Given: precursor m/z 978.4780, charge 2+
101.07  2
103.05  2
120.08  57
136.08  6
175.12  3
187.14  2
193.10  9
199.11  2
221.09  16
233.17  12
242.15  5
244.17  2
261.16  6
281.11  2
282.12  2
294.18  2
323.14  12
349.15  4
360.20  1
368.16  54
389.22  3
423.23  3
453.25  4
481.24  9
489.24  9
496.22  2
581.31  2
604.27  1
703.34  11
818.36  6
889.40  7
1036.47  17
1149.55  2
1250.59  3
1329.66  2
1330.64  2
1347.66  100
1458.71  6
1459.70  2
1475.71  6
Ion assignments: 175.12 -> y1 | 360.20 -> y3 | 489.24 -> y4 | 604.27 -> y5 | 703.34 -> y6 | 818.36 -> y7 | 889.40 -> y8 | 1036.47 -> y9 | 1149.55 -> y10 | 1347.66 -> y12 | 1475.71 -> y13 | 221.09 -> b2 | 368.16 -> b3 | 481.24 -> b4 | 1330.64 -> y12-NH3 | 193.10 -> a2 | 453.25 -> a4 | 199.11 -> internal-PT | 233.17 -> internal-FI-CO | 242.15 -> internal-IQ | 261.16 -> internal-FI | 389.22 -> internal-FIQ | 101.07 -> imm Q | 120.08 -> imm F | 136.08 -> imm Y
Peptide matches:
1. GYFIQPTIFADVDENAR [0.99]
Modified residues: none; Formula: C89H130N22O28; Monoisotopic mass: 1954.9425 Da; Precursor mass error: -0.5 ppm; Neutral mass: 1954.941 Da; Residues whose order the peaks leave open: G1-Y2, P6-T7, N15-A16

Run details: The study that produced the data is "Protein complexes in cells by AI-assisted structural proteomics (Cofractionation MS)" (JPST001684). Sample organism: Bacillus subtilis subsp. subtilis str. 168. Digested with trypsin. Spectrometer: Q Exactive.